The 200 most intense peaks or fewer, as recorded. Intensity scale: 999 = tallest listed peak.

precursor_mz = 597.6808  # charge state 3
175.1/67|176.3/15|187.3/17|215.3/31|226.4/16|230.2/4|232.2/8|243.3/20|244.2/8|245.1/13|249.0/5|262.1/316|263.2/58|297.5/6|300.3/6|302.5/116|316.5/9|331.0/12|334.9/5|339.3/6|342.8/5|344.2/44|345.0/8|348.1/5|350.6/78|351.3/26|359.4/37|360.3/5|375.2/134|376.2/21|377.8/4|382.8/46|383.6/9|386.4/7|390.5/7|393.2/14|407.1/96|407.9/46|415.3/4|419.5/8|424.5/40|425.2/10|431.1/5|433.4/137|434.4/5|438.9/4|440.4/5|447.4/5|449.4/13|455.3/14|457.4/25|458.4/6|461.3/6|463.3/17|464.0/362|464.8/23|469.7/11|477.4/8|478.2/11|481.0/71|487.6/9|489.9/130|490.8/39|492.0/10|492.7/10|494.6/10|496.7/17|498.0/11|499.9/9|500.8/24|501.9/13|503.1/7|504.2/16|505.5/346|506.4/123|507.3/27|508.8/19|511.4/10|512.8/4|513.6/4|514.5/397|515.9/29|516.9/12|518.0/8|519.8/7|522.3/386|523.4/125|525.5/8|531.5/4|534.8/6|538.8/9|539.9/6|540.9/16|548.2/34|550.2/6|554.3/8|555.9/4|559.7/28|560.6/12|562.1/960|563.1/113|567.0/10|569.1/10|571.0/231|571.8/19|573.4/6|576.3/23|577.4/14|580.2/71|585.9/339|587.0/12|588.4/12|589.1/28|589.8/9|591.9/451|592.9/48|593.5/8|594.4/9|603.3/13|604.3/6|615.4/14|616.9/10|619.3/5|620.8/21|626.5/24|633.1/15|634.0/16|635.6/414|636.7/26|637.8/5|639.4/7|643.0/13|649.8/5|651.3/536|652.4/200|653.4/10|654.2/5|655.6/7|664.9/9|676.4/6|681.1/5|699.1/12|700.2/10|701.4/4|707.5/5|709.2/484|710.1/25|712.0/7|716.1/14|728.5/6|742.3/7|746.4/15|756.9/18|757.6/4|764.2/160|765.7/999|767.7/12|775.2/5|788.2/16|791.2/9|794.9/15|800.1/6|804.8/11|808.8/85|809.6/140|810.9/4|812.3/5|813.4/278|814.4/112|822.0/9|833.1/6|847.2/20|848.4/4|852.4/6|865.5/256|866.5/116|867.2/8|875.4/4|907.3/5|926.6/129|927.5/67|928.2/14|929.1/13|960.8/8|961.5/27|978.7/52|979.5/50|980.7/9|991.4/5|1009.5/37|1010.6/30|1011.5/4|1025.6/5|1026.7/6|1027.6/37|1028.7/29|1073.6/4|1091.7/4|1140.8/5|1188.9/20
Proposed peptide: [TMT6plex]-EFPPLLTLEFLSR (99%)
PTMs: a TMT 6/10/11-plex tag on the N-terminus; Formula: C83[13C]4H136N17[15N]O22; Mass error: +1.4 ppm; Share of listed intensity explained: 74%; Backbone bonds with an ion: 8 of 12
Annotation:
175.1  y1+
262.1  y2+
375.2  y3+
522.3  y4+
651.3  y5+
382.8  y6++
865.5  y7+
433.4  y7++
978.7  y8+
489.9  y8++
813.4  b5+
407.1  b5++
926.6  b6+
464.0  b6++
1027.6  b7+
514.5  b7++
571.0  b8++
635.6  b9++
709.2  b10++
765.7  b11++
808.8  b12++
961.5  y8-NH3+
585.9  y10-H2O++
505.5  b7-H2O++
562.1  b8-H2O++
626.5  b9-H2O++
591.9  precursor-H2O+++
376.2  y3+ M+1
523.4  y4+ M+1
652.4  y5+ M+1
814.4  b5+ M+1
866.5  y7+ M+1
927.5  b6+ M+1
1028.7  b7+ M+1

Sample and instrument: Material from Paratrimastix pyriformis was analysed. Experimental condition: material: cells; tmt channels: differential centrifugation subcellular fractions (LOPIT). Proteins were cut into peptides with trypsin. Instrument used: Orbitrap Fusion. Fragmentation used: CID. Low-resolution MS/MS; allow 0.5 m/z on fragment masses.